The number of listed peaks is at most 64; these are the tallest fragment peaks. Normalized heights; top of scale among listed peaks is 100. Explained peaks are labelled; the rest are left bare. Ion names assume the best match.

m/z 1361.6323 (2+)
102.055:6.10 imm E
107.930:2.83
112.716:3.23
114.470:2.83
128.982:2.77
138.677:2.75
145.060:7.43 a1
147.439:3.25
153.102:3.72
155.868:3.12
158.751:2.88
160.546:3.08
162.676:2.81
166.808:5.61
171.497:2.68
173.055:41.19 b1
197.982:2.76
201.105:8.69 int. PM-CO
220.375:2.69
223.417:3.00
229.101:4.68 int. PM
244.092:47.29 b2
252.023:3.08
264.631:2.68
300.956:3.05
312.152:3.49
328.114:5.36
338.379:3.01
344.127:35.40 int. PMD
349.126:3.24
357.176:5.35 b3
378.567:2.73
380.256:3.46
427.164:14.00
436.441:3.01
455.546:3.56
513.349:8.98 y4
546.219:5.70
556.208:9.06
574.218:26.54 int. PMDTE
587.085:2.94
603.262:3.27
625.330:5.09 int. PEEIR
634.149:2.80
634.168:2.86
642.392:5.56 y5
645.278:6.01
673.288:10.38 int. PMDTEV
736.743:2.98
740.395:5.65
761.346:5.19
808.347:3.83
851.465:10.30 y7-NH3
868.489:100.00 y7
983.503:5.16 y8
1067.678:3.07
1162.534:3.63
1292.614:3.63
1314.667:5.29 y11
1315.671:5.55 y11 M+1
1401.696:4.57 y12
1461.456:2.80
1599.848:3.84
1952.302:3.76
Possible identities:
1) [+43.0058]-EALPMDTEVYESPYADPEEIRPK (confidence 90%)
Theoretical neutral mass: 2721.2480 Da
Cleavages seen: 9 of 22
Source protein: Tyrosine-protein kinase SYK (SYK, P43405)
Protein positions: 339-361
Organism: Homo sapiens
Precursor neutral mass: 2721.250 Da

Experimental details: The sample comes from Homo sapiens. Experimental condition: clinical group: histologically normal; time: adult; material: monocytes; extract: basic reversed-phase peptide fractionation; method: basic reversed-phase fractionation, LTQ Orbitrap Velos; fraction: 21. The peptides result from digestion with trypsin. Fragmented by HCD.